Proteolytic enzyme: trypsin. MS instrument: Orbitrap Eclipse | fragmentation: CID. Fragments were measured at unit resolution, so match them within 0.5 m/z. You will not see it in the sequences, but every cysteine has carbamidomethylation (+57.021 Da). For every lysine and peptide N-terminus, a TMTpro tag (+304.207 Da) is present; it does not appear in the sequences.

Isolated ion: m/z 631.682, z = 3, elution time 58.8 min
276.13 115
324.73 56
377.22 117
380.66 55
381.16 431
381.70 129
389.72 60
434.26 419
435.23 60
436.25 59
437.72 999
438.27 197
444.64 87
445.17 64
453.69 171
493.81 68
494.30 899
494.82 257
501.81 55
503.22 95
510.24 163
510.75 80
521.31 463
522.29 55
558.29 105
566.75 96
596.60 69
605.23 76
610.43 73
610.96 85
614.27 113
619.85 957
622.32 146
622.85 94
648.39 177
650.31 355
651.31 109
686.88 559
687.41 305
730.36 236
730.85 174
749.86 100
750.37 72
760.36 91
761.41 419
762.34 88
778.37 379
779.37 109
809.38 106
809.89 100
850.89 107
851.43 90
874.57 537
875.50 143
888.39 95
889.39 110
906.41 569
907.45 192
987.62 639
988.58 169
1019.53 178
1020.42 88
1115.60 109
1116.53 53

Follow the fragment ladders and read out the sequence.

For precursor m/z 631.682 and charge 3+: neutral mass 1892.024 Da.

Reading from the C-terminal end, the y series starts at water plus a proton (19.018):
y2 276.13: +257.11 = perhaps A + W, or C(+57.02) + P, or E + Q, or R + T (order unknown)
y3 377.22: +101.09 = T
y4 434.26: +57.04 = G
y5 521.31: +87.05 = S
y6 650.31: +129.00 = E
y7 778.37: +128.06 = Q
y8 906.41: +128.04 = Q
y9 1019.53: +113.12 = L/I
Step from the last y ion to MH+: 873.50 = perhaps H + K(+304.21), after taking off the terminal +304.21 (order unknown)

We read the b series from the N-terminus, starting from a proton (1.007):
b? 648.39: +647.38 = residues not identified by this step
b? 761.41: +113.02 = L/I
b? 874.57: +113.16 = L/I
b? 987.62: +113.05 = L/I

Partial sequence: <647.38>LLLQQESGT<257.11>. Read L as L or I.

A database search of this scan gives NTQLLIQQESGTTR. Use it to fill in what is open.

The gap of 647.38 is (tmtpro)-NTQ, calculated 647.356.
The gap of 257.11 is TR, calculated 257.149.
Peptide mass: 1892.029 Da (calculated).

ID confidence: 99%
Marked peaks: {"276.13": "y2", "324.73": "b3 2+", "377.22": "y3", "380.66": "y7-H2O 2+", "389.72": "y7 2+", "434.26": "y4", "435.23": "y4 M+1", "453.69": "y8 2+", "494.30": "b6 2+", "503.22": "y5-H2O or b2-NH3", "510.24": "y9 2+", "521.31": "y5", "522.29": "y5 M+1", "566.75": "y10 2+", "622.32": "b8 2+", "648.39": "b3", "650.31": "y6", "651.31": "y6 M+1", "686.88": "b9 2+", "730.36": "b10 2+", "760.36": "y7-H2O", "761.41": "b4", "762.34": "b4 M+1", "778.37": "y7", "779.37": "y7 M+1", "809.38": "b12 2+", "874.57": "b5", "875.50": "b5 M+1", "888.39": "y8-H2O", "889.39": "y8-NH3", "906.41": "y8", "907.45": "y8 M+1", "987.62": "b6", "988.58": "b6 M+1", "1019.53": "y9", "1020.42": "y9 M+1", "1115.60": "b7 or y10-NH3"}